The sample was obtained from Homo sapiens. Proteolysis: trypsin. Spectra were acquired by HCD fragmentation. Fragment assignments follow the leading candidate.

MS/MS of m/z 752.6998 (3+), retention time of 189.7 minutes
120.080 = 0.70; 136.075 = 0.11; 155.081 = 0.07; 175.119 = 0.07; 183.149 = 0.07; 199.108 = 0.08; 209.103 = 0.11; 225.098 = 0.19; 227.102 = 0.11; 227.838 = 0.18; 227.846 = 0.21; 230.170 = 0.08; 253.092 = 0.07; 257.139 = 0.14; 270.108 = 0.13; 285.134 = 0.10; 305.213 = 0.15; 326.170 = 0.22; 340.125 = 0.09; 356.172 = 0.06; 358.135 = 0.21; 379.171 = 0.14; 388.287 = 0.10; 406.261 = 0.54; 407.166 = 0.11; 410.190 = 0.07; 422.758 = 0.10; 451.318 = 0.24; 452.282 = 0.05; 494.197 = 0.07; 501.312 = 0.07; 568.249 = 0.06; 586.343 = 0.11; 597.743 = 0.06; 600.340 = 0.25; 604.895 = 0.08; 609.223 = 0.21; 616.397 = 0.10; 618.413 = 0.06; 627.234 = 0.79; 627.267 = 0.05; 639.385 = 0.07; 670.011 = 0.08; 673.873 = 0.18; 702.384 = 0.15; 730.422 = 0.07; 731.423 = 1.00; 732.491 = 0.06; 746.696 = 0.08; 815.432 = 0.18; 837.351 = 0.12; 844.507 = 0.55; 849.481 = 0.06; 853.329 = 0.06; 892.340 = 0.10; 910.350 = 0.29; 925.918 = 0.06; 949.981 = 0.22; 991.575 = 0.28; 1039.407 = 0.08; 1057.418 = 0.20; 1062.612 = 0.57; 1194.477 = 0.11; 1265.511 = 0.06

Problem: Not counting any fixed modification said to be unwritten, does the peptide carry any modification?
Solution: Yes, it has a TMTpro tag on the N-terminus.

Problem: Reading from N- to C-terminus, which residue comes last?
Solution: Aspartate, D.

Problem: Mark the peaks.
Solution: 358.135 [y3] | 627.234 [y6] | 853.329 [y8] | 910.350 [y9] | 1057.418 [y10] | 1194.477 [y11] | 597.743 [y11^2] | 1265.511 [y12] | 925.918 [y17^2] | 406.261 [b1] | 616.397 [b3] | 731.423 [b4] | 844.507 [b5] | 991.575 [b6] | 1062.612 [b7] | 600.340 [b8^2] | 673.873 [b9^2] | 702.384 [b10^2] | 815.432 [b12^2] | 949.981 [b15^2] | 340.125 [y3-H2O] | 609.223 [y6-H2O] | 892.340 [y9-H2O] | 1039.407 [y10-H2O] | 746.696 [precursor-H2O^3] | 155.081 [internal GP] | 199.108 [internal PE-CO] | 209.103 [internal AH] | 225.098 [internal HS] | 227.102 [internal PE] | 253.092 [internal DH] | 257.139 [internal HF-CO] | 270.108 [internal PGD] | 285.134 [internal HF] | 326.170 [internal PLD] | 356.172 [internal FAH] | 407.166 [internal PGDH] | 494.197 [internal PGDHS] | 120.080 [F immonium] | 305.213 [intact tag]

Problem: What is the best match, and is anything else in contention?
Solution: (tmtpro)-TPLDLFAHFGPEPGDHSD
Confidence: high

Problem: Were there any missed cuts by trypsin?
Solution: None present.

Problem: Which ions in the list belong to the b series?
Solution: b1, b3, b4, b5, b6, b7, b8, b9, b10, b12 and b15.

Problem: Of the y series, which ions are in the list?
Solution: y3, y6, y8, y9, y10, y11, y12 and y17.

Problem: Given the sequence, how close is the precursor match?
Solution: Theory gives m/z 752.7013; the error is then -1.9 ppm.